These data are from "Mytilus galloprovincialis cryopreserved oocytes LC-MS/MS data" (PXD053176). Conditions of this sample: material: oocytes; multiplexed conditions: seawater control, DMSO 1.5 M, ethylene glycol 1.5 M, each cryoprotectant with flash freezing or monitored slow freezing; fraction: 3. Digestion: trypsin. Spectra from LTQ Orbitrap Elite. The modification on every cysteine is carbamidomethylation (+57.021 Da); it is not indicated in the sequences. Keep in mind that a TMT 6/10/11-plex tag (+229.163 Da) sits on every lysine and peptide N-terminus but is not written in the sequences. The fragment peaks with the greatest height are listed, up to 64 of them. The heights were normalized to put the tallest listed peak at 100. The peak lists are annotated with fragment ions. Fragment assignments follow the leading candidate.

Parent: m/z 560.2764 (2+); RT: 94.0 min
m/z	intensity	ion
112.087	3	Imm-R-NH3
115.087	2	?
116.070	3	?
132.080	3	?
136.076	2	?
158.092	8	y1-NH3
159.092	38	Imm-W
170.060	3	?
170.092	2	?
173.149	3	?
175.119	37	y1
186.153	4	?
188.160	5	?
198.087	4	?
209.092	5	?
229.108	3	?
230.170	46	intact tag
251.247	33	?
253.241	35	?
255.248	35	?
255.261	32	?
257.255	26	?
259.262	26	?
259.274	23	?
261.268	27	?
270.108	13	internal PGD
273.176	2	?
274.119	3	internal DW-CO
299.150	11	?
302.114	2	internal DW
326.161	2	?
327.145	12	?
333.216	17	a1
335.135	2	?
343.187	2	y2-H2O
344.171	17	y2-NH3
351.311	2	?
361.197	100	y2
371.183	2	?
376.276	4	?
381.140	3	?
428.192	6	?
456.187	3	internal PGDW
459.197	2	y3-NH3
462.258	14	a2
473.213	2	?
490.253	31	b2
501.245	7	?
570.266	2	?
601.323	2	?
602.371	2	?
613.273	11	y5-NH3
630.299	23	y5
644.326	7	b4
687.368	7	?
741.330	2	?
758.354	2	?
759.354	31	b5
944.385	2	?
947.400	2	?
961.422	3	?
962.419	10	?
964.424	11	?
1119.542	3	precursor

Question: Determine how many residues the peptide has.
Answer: 7 residues.

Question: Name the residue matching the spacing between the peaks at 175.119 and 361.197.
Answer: The step is 186.078; tryptophan (W) has residue mass 186.079 and matches it.

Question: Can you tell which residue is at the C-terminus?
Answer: R = arginine.

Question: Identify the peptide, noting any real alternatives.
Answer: MEPGDWR (prob. 90%)

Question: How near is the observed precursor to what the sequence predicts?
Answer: The calculated m/z is 560.2764, so the error is +0.1 ppm.

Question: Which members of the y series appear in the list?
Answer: y1, y2 and y5.

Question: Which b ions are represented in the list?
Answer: b2, b4 and b5.

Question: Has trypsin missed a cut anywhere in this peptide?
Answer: No.